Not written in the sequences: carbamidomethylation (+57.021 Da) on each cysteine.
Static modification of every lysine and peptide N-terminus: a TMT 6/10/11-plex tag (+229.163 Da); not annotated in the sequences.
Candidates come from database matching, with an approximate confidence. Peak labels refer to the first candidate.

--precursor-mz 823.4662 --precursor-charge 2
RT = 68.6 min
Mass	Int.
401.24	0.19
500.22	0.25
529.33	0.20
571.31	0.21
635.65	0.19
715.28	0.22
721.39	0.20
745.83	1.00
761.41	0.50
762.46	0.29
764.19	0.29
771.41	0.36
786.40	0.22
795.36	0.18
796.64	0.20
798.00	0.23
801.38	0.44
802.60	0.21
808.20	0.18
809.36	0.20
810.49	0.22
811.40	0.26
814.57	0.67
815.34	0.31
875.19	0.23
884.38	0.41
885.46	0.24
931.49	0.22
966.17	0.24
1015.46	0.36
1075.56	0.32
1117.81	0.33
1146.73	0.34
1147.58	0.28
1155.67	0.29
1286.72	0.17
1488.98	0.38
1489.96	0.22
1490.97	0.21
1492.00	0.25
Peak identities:
875.19,y8+
1075.56,y10+ +SL
1146.73,y11+ +A
401.24,b2+ +GN
500.22,b3+ +V
571.31,b4+ +A
771.41,b6+ +SL
884.38,b7+ +I
1015.46,b8+ +M
1286.72,b11+ +TGL
529.33,y10-H2O++
1155.67,b10-H2O+
814.57,parent-H2O++
885.46,b7+ iso1
1147.58,y11+ iso1
Shortlist:
* GNVASLIMTGLQGR | 99%
Elemental formula: C67[13C]4H125N20[15N]O21S
Precursor error: -0.3 ppm
Share of listed intensity explained: 39%
Bond coverage: 7 of 13
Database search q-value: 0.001
From protein: Plexin-A2 (PLXNA2, O75051)
Residues: 1384-1397
Organism: Homo sapiens
Precursor neutral mass: 1644.918 Da

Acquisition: In terms of species, the sample is from Homo sapiens. The sample: material: cells (streptavidin-enriched proximity-labeled proteins); genotype: doxycycline-inducible AT1R-APEX overexpression; extract: biotin-streptavidin enrichment; method: TMT multiplexed labeling, Orbitrap. The digesting enzyme was trypsin. Fragmentation technique: CID. The fragment scans are low resolution (about ±0.5 m/z).